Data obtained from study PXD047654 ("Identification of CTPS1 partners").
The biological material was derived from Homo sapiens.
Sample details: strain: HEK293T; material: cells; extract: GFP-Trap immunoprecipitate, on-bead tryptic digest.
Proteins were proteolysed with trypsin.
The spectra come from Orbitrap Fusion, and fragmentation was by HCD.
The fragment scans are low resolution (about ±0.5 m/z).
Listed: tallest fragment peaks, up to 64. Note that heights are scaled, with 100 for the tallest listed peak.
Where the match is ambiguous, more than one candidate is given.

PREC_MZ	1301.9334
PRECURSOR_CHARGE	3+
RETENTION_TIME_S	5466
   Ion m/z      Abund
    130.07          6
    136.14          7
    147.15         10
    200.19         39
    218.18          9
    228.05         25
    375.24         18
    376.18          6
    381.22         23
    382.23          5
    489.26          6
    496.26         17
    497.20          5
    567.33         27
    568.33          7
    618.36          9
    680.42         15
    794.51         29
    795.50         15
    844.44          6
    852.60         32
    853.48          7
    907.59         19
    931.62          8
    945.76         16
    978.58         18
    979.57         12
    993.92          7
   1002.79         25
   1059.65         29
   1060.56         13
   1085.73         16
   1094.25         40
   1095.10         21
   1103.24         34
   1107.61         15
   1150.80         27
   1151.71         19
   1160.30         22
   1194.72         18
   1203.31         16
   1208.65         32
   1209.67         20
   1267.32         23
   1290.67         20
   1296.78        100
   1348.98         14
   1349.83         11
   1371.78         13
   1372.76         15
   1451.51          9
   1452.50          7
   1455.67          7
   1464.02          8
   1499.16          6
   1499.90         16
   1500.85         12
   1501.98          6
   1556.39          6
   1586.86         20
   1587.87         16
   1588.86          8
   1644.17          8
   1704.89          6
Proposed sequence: NLFNEGNDVYREHDWNNSISQYTEALNIADYAK - 0.99
Modifications: none
Molecular formula: C171H247N47O59
Theoretical neutral mass: 3902.7772 Da
Mass error: +0.3 ppm
Intensity explained: 67%
Backbone bonds with an ion: 24 of 32
Identified fragments: 1094.25 -> b18-H2O++ | 200.19 -> a2 or y2-H2O | 1103.24 -> b18++ | 852.60 -> b14++ | 1208.65 -> y11 | 794.51 -> y7 | 1059.65 -> b17++ | 567.33 -> y5 | 228.05 -> b2 | 1002.79 -> b16++ | 1267.32 -> b21++ | 381.22 -> y3 | 1586.86 -> y14 | 1209.67 -> y11 iso1 | 907.59 -> y8 | 375.24 -> b3 | 978.58 -> y9 | 496.26 -> y4 | 1499.90 -> y13 | 1203.31 -> b20++ | 945.76 -> b15++ | 1587.87 -> y14 iso1 | 795.50 -> y7 iso1 | 1107.61 -> y10 | 680.42 -> y6 | 1348.98 -> b22++ | 1371.78 -> y12 | 979.57 -> y9 iso1 | 147.15 -> y1 | 218.18 -> y2 | 618.36 -> b5 | 1451.51 -> y24++ | 1464.02 -> b24++ | 1644.17 -> y28++ | 136.14 -> immonium Y | 568.33 -> y5 iso1 | 1499.16 -> b25++ | 489.26 -> b4 | 130.07 -> y1-NH3 | 1704.89 -> b29++ | 376.18 -> b3 iso1 | 497.20 -> y4 iso1 | 382.23 -> y3 iso1